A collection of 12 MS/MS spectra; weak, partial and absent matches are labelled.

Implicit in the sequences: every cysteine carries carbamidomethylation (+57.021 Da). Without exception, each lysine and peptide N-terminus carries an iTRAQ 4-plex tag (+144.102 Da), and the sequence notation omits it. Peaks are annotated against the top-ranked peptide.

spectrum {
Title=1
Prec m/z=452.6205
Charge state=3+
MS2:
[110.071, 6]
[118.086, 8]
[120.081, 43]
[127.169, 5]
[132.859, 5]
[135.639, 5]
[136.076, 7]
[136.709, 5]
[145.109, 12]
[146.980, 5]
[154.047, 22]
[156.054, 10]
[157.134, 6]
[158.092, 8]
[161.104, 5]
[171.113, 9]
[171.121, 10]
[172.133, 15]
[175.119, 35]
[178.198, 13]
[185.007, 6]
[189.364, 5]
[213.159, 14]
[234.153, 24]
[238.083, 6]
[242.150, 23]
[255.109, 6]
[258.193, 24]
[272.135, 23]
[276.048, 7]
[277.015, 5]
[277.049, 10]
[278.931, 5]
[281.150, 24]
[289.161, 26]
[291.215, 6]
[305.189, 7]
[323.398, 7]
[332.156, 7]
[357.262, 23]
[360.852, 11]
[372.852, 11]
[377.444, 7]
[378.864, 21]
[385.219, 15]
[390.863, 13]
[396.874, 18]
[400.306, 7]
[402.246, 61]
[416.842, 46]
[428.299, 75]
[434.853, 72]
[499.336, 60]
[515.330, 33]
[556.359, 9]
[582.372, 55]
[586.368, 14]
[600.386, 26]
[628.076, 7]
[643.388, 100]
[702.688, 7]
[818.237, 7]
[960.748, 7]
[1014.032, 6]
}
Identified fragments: 643.39 y6, 428.30 b3, 402.25 y3, 499.34 b4, 582.37 b5-H2O, 175.12 y1, 515.33 y4, 600.39 b5, 289.16 y2, 258.19 b1, 357.26 b2, 242.15 internal VAA, 272.14 y2-NH3, 385.22 y3-NH3, 586.37 y5, 145.11 whole tag, 171.11 internal VA, 158.09 y1-NH3, 400.31 a3
First choice: LVAATLGAILNR
P(correct): 99%

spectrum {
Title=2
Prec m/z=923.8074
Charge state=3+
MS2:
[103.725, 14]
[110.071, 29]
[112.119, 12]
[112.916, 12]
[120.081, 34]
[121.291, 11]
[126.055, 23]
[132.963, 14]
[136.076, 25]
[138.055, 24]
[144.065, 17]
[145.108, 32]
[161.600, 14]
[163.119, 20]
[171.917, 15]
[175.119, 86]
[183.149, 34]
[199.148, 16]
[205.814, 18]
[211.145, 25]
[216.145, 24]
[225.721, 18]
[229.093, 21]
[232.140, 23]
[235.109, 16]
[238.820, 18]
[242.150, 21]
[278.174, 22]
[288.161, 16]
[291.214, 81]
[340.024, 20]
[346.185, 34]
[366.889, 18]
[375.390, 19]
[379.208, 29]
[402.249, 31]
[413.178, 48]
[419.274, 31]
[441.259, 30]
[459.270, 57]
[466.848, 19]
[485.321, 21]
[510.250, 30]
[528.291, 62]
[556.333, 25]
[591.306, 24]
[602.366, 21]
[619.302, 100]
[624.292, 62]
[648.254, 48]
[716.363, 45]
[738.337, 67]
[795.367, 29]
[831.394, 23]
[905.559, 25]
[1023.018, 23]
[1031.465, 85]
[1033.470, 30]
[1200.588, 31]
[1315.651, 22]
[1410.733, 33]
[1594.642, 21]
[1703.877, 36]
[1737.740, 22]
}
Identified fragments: 619.30 b4, 1031.47 b9, 291.21 y1, 459.27 b3, 413.18 internal PSGGN, 716.36 b5, 346.19 b2, 1410.73 y10, 145.11 whole tag, 419.27 y2, 402.25 y2-NH3, 1200.59 y8, 441.26 b3-H2O, 110.07 imm. H, 556.33 y3, 591.31 a4, 831.39 y5, 229.09 internal GGN
First choice: NSLCPSGGNILTPLLQQDCHQK with an M+1 precursor
P(correct): 99%

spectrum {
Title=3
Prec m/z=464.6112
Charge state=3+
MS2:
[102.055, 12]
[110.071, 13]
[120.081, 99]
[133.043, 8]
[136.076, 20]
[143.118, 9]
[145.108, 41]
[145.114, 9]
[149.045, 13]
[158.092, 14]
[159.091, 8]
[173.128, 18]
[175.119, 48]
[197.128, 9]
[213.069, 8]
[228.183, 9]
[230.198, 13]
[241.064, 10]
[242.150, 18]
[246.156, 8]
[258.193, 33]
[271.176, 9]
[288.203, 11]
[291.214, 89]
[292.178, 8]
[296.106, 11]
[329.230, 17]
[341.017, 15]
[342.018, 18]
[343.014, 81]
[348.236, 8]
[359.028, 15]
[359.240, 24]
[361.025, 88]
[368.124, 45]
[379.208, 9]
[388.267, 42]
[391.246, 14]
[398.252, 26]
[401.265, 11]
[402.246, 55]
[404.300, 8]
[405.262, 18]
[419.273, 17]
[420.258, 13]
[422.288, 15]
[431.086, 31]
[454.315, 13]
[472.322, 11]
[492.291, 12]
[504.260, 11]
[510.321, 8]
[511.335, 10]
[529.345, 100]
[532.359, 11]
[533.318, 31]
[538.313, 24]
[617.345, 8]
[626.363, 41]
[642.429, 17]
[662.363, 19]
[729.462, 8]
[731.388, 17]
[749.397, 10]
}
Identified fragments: 529.35 y5, 120.08 imm. F, 175.12 y1, 145.11 whole tag, 258.19 b1, 533.32 b3, 359.24 y3, 662.36 b4, 405.26 b2, 242.15 internal GLA, 642.43 y6, 731.39 b5-H2O, 158.09 y1-NH3, 454.32 y4-H2O, 230.20 a1, 102.06 imm. E, 288.20 y2, 472.32 y4, 749.40 b5, 271.18 y2-NH3, 729.46 y7
First choice: IFQESIGLAIR with an M+1 precursor
P(correct): 99%

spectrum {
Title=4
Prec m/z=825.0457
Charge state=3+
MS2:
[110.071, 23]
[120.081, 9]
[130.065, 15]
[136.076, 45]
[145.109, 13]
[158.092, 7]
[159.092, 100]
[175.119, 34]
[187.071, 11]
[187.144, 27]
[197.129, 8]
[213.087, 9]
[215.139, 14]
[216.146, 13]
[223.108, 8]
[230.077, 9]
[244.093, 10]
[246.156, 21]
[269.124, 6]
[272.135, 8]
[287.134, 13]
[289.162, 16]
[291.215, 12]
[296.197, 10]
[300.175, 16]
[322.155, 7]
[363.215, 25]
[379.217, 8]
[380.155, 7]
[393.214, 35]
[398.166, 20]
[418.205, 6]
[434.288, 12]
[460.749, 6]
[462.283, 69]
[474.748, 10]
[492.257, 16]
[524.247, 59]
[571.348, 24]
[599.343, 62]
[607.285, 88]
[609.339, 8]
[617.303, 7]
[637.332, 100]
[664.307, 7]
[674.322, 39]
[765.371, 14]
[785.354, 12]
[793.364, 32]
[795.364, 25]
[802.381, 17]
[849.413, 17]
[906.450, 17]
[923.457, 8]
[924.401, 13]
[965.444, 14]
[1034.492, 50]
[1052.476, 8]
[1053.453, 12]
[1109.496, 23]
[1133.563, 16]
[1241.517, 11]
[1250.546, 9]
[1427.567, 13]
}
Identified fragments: 159.09 imm. W, 607.29 b4, 136.08 imm. Y, 674.32 y6, 175.12 y1, 793.36 b5, 363.22 b2, 1109.50 y10, 906.45 b6, 802.38 y7, 289.16 y2, 492.26 b3, 765.37 a5, 965.44 y8, 216.15 b1, 145.11 whole tag, 785.35 y7-NH3, 244.09 internal EN, 120.08 imm. F, 230.08 internal ND, 1250.55 b9, 1052.48 y9, 272.14 y2-NH3, 617.30 y5, 158.09 y1-NH3, 418.21 y3
First choice: AFEDWLNDDLGSYQGAQENR with an M+1 precursor
P(correct): 99%

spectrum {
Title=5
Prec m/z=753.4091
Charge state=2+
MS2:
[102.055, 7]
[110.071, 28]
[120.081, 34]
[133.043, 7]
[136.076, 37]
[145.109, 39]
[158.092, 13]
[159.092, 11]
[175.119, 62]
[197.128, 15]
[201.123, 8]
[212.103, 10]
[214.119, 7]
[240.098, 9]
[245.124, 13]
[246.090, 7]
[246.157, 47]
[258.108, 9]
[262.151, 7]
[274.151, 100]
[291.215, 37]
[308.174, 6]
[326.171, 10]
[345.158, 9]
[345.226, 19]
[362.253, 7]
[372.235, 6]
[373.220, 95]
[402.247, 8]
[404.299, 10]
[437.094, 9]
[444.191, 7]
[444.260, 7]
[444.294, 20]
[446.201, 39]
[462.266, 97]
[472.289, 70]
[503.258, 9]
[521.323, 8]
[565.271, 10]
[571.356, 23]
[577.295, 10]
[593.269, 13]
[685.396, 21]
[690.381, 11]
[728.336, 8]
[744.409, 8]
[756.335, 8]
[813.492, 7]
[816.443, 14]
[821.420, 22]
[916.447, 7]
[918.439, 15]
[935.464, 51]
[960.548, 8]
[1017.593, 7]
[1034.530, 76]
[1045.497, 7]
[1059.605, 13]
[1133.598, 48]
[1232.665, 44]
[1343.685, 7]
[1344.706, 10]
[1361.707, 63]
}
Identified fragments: 274.15 b1, 462.27 y4, 373.22 b2, 1034.53 y9, 472.29 b3, 175.12 y1, 935.46 y8, 1133.60 y10, 246.16 a1, 1232.67 y11, 145.11 whole tag, 571.36 b4, 821.42 y7, 685.40 b5, 444.29 a3, 345.23 a2, 918.44 y8-NH3, 816.44 b6, 245.12 y2-NH3, 158.09 y1-NH3, 690.38 y6, 577.30 y5, 345.16 internal VNM, 201.12 internal SL, 744.41 prec-H2O++, 444.26 y4-H2O, 246.09 internal NM, 214.12 internal VN, 262.15 y2, 102.06 imm. E
First choice: EVVVNMLN[Deamidated]SLSR
P(correct): 99%

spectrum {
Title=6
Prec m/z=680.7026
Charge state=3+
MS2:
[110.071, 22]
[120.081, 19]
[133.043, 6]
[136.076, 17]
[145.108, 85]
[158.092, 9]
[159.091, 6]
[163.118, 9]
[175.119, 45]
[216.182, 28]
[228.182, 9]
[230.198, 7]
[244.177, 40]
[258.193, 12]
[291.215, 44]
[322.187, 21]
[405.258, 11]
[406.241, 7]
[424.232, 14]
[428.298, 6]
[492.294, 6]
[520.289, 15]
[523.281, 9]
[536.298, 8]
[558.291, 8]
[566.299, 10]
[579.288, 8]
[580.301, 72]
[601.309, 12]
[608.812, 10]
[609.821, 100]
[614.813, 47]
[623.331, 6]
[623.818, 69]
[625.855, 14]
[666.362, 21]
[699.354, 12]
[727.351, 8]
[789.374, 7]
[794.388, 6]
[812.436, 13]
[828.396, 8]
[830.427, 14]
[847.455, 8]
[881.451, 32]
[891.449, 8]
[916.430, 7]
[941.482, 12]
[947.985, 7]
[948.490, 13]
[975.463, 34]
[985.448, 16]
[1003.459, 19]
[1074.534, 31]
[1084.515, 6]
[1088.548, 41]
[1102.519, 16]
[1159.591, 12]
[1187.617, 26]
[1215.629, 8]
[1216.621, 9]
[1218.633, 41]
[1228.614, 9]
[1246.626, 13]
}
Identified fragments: 145.11 whole tag, 291.22 y1, 625.86 y8++, 258.19 b1, 405.26 y2, 536.30 y3, 891.45 y13++, 789.37 b6, 230.20 a1, 794.39 y5
First choice: LTEEGDALKEEMNK with an M+1 precursor
P(correct): 45%
Next best: another sequence or form, 55%

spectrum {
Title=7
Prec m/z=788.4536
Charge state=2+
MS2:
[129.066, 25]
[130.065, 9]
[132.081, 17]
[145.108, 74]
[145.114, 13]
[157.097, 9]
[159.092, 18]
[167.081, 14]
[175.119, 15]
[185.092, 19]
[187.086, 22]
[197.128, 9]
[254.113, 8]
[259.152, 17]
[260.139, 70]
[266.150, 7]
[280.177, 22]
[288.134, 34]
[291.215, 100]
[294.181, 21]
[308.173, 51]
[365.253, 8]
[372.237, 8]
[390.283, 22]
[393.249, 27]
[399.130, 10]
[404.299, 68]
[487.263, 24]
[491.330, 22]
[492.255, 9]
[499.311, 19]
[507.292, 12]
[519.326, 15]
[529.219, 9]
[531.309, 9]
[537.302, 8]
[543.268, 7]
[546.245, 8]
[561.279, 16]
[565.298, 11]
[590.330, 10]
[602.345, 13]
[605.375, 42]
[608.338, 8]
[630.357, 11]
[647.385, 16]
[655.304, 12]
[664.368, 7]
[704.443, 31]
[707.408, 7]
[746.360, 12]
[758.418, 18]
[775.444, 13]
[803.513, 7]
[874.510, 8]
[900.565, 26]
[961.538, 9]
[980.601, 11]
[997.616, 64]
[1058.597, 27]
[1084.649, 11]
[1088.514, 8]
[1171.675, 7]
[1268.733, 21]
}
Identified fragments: 291.22 y1, 145.11 whole tag, 997.62 y8, 308.17 b1, 605.38 y4, 704.44 y5, 393.25 internal PPVV, 900.57 y7, 280.18 a1, 390.28 y2, 491.33 y3, 1268.73 y11, 294.18 internal PPV, 499.31 y8++, 561.28 b4-H2O, 507.29 internal PPVVN, 1084.65 y9, 565.30 internal PSSPPV, 492.26 b3, 608.34 internal PPVVNT, 803.51 y6, 1171.68 y10
First choice: YPSSPPVVNTVK
P(correct): 99%

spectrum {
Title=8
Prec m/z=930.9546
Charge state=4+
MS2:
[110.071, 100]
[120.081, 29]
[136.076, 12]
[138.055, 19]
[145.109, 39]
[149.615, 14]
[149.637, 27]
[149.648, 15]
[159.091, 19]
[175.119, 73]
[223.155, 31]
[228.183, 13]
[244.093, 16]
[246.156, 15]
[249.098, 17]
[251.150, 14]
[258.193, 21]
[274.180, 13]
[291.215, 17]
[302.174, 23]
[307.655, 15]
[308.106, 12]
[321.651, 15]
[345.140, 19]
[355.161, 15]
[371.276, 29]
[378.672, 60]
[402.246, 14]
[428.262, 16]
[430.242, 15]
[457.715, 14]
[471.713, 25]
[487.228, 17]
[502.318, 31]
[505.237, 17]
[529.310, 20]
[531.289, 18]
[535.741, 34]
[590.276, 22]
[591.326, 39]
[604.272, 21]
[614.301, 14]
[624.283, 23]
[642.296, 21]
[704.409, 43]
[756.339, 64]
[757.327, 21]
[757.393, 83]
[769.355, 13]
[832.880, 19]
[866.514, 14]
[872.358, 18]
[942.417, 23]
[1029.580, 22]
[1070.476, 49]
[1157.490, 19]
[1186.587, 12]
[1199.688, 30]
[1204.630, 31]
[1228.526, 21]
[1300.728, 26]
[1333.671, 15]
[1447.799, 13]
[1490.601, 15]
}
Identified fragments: 110.07 imm. H, 175.12 y1, 756.34 b6, 378.67 b6++, 1070.48 b8, 145.11 whole tag, 535.74 b8++, 223.16 internal HI-CO, 1199.69 y9, 120.08 imm. F, 1300.73 y10, 471.71 b7++, 942.42 b7, 624.28 b5-H2O, 1029.58 y7, 604.27 b9++, 642.30 b5, 832.88 b13++, 159.09 imm. W, 345.14 internal TDQ, 531.29 y4, 505.24 b4, 487.23 b4-H2O, 244.09 internal DQ, 246.16 a1, 321.65 b5++, 355.16 internal PEQ, 251.15 internal HI, 614.30 a5, 1447.80 y11, 308.11 internal FC
First choice: EGSSHNWQHITDQIGMFCFTGLKPEQVER with an M+1 precursor
P(correct): 99%

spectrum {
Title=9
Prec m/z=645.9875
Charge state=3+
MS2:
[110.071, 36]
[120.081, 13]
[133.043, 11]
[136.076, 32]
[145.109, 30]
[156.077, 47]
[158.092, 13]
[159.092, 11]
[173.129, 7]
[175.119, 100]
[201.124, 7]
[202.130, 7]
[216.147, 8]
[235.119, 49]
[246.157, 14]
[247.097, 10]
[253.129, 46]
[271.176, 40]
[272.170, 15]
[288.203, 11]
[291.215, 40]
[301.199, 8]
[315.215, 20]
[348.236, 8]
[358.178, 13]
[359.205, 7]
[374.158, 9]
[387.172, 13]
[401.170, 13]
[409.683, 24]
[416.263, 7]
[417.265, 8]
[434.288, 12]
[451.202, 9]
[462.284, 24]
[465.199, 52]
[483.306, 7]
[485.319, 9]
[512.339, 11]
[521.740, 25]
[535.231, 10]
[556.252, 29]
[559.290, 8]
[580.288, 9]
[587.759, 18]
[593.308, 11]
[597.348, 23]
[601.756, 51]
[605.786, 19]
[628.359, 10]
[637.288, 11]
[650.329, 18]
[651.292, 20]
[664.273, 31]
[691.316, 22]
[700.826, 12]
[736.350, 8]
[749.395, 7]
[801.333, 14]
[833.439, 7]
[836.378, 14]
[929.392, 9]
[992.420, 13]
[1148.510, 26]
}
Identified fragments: 465.20 b6++, 601.76 b8++, 235.12 y2-H2O, 156.08 y1, 253.13 y2, 110.07 imm. H, 664.27 b4, 145.11 whole tag, 521.74 b7++, 651.29 b9++, 801.33 b5, 246.16 b1, 401.17 b5++, 700.83 b10++, 133.04 imm. C(cam), 535.23 b3, 929.39 b6, 736.35 b11++
First choice: TCEEHQLCVVAVLPH
P(correct): 99%

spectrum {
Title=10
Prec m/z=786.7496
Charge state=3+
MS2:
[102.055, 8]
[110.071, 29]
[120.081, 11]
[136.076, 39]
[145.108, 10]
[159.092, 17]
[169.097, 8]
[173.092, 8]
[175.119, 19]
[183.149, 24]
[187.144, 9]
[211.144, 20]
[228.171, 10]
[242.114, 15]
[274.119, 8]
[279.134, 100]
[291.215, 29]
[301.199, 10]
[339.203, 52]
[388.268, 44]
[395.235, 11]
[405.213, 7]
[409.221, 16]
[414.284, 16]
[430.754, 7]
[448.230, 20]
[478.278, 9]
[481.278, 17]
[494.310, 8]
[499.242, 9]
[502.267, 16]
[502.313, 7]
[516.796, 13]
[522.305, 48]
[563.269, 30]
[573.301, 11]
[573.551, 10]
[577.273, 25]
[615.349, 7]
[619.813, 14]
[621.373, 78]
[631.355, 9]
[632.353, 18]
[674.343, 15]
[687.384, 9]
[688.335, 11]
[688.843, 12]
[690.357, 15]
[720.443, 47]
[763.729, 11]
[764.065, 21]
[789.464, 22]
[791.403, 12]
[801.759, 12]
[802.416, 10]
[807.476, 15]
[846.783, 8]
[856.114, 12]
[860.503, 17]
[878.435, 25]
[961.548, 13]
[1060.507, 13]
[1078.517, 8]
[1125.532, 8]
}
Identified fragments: 279.13 y2, 621.37 b4, 339.20 internal PLQ, 522.31 b3, 720.44 b5, 136.08 imm. Y, 789.46 b6-H2O, 860.50 b7-H2O, 409.22 b2, 502.27 internal PLQY, 807.48 b6, 961.55 b8-H2O, 145.11 whole tag, 494.31 a3, 615.35 internal PLQYL, 405.21 internal LQY
First choice: YTIVVSATASDAAPLQYLAPY
P(correct): 90%

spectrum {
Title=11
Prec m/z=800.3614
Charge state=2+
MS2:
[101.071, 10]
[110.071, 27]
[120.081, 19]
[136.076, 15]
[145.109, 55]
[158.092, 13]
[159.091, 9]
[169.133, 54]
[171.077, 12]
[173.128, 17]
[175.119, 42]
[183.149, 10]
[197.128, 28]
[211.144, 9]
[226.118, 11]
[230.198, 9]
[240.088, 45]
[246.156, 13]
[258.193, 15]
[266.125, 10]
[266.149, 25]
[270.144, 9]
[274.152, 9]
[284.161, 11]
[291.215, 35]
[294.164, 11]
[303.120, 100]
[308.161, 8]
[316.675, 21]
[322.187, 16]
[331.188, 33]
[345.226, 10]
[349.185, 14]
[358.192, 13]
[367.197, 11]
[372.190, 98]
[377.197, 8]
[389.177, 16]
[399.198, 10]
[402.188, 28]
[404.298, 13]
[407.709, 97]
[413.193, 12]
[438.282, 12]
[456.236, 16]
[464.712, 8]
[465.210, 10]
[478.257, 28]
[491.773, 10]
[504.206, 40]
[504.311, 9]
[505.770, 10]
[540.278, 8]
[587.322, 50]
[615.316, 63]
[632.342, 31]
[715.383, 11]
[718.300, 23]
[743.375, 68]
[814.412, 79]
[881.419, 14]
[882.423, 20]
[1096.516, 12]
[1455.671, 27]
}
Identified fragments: 145.11 whole tag, 175.12 y1, 504.21 b3, 718.30 b5, 882.42 y7 13C, 120.08 imm. F, 322.19 y2, 389.18 b2, 881.42 y7, 158.09 y1-NH3, 246.16 a1, 274.15 b1
First choice: EDDVDMLGEEFR with an M+1 precursor
P(correct): 80%
Next best: another sequence or form, 20%

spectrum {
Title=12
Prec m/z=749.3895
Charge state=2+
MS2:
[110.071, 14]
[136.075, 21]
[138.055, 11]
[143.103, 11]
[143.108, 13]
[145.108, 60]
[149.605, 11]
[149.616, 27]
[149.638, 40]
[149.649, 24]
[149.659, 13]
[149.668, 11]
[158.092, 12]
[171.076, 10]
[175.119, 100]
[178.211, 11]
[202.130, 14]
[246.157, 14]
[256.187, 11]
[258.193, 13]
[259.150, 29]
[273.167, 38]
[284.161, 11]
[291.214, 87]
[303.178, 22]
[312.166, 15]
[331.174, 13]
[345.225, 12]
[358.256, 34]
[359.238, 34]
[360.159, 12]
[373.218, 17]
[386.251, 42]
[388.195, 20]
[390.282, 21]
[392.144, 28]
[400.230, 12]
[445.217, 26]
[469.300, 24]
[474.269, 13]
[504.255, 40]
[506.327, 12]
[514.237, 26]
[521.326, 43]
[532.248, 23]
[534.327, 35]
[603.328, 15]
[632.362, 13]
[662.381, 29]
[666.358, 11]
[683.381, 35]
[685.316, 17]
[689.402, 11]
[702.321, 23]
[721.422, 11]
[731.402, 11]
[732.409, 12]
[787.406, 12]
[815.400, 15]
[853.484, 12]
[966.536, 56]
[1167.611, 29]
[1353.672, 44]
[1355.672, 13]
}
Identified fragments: 175.12 y1, 145.11 whole tag, 966.54 y10, 504.26 a5, 683.38 y7, 1167.61 y13, 445.22 b4, 514.24 b5-H2O, 702.32 b7, 532.25 b5, 303.18 a2, 388.20 b3, 312.17 y3-NH3, 815.40 b8, 202.13 b1, 331.17 b2, 158.09 y1-NH3, 853.48 y9, 400.23 y4, 787.41 a8, 284.16 internal P[Oxidation]GL, 666.36 y7-NH3
First choice: GEGGSP[Oxidation]GLP[Oxidation]GIAGPR
P(correct): 75%
Next best: another sequence or form, 25%

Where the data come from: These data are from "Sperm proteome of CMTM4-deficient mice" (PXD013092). Organism of origin: Mus musculus. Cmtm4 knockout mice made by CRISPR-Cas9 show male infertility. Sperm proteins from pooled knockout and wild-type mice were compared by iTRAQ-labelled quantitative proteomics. Sample details: material: sperm; itraq mix: Cmtm4 knockout and wild type. The digestion used trypsin. Acquisition was done on Q Exactive.